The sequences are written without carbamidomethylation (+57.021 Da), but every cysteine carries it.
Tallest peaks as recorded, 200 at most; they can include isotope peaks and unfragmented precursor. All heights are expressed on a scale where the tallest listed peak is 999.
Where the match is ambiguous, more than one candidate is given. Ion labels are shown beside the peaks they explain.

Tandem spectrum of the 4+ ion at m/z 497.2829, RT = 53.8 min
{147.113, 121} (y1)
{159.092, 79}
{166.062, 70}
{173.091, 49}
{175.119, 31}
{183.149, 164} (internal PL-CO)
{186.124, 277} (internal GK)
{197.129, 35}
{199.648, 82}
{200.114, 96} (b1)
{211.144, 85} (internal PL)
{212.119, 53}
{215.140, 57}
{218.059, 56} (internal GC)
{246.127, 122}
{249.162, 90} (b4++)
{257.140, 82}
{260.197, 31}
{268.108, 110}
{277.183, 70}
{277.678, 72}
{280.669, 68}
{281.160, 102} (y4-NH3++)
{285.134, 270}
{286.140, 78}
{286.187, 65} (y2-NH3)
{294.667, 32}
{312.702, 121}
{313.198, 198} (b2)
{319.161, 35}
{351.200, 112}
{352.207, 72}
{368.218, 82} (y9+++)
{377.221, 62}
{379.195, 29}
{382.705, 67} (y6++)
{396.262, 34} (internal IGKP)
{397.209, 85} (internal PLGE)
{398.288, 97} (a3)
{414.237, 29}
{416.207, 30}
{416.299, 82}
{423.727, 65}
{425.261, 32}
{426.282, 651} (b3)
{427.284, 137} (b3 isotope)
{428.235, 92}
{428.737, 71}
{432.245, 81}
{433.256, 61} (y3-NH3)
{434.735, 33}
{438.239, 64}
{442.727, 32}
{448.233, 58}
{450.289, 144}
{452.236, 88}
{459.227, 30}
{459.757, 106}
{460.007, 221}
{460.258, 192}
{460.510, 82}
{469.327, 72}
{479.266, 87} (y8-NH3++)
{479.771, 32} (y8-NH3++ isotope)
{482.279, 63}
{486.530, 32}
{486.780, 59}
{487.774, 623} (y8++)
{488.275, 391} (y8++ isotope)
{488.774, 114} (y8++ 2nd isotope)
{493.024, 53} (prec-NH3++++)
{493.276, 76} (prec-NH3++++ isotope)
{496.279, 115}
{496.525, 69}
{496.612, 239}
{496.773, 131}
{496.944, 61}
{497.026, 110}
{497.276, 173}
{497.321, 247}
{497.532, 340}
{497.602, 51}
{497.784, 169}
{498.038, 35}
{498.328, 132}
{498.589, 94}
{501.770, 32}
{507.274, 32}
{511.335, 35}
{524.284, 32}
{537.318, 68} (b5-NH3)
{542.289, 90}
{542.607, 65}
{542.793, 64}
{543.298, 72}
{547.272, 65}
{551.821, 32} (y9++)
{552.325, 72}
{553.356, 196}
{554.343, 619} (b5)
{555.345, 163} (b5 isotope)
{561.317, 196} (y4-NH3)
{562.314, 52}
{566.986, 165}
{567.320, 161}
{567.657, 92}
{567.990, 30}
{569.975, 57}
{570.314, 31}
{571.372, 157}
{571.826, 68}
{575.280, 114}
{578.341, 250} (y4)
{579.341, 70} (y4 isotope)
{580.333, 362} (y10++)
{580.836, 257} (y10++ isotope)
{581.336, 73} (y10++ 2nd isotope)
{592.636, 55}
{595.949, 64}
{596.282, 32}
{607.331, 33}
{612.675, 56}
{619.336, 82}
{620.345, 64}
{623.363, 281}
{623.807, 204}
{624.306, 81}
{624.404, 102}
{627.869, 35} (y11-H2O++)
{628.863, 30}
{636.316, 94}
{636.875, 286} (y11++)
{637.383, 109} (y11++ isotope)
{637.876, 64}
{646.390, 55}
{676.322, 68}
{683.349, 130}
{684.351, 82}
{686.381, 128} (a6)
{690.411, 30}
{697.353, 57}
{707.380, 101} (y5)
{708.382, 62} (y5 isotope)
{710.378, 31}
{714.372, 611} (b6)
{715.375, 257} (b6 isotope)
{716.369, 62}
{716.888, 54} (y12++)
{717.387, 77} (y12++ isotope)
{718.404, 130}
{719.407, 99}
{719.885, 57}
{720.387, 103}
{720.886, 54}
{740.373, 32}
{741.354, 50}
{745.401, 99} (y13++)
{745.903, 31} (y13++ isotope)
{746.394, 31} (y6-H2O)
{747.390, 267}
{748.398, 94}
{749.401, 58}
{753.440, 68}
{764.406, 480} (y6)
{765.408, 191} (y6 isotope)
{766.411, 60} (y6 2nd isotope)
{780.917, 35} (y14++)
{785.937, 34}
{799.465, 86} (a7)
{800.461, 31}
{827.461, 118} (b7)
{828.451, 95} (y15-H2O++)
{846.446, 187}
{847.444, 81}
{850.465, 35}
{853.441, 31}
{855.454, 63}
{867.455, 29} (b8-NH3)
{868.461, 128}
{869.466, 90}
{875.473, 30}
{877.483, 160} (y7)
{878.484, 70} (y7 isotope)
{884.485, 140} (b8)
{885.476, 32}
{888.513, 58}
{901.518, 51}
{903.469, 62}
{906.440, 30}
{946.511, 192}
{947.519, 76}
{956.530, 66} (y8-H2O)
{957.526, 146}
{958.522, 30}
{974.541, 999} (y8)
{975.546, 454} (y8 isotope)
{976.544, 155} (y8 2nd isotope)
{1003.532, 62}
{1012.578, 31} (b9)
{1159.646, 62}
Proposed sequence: [Carbamyl]-RLIAGCIGKPLGEQFRK, near certain, 99%
Formula: C87H148N28O23S | Calculated monoisotopic mass: 1985.0993 Da | Error: +1.6 ppm | Intensity explained: 49% | From protein: Exportin-5 (XPO5, Q9HAV4) | Protein's organism: Homo sapiens | Precursor neutral mass: 1985.102 Da | Order taken from the database: Q14-R16

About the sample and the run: Sample: Homo sapiens. Recorded for this sample: strain: U2OS; treatment: hydroxyurea; time: 24 h; extract: His10-SUMO-2 conjugate purification (denaturing). Proteins were proteolysed with trypsin. Fragmented by HCD.